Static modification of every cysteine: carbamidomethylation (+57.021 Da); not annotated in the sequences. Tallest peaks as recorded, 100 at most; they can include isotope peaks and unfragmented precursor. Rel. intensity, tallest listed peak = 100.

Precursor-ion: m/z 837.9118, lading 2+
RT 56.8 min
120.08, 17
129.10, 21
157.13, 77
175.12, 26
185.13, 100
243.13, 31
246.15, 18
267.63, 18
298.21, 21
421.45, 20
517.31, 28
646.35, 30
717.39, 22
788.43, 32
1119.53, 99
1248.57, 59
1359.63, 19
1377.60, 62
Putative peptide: AIIEESQ(+0.98)DAAEGTLAR (0.95)
Modified residues: deamidation on Q7
Elemental formula: C69H115N19O29
Theoretical neutral mass: 1673.8108 Da
Bonds covered: 10 of 15
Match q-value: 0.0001
Precursor neutral mass: 1673.809 Da
Order taken from the database: A1-I2, S6-D8, G12-L14
Labelled peaks: a2 (157.13), y1 (175.12), b2 (185.13), int IE (243.13), y2 (246.15), b3 (298.21), y5 (517.31), y6 (646.35), y7 (717.39), y8 (788.43), y11 (1119.53), y12 (1248.57), y13 (1377.60)

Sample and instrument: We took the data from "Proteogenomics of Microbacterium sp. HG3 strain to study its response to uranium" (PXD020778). The sample was prepared from Microbacterium sp. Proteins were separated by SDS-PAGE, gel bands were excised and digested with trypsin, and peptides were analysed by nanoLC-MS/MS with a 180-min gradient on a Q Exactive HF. Sample conditions: strain: HG3. The sample was digested using trypsin. Acquisition instrument: Q Exactive HF.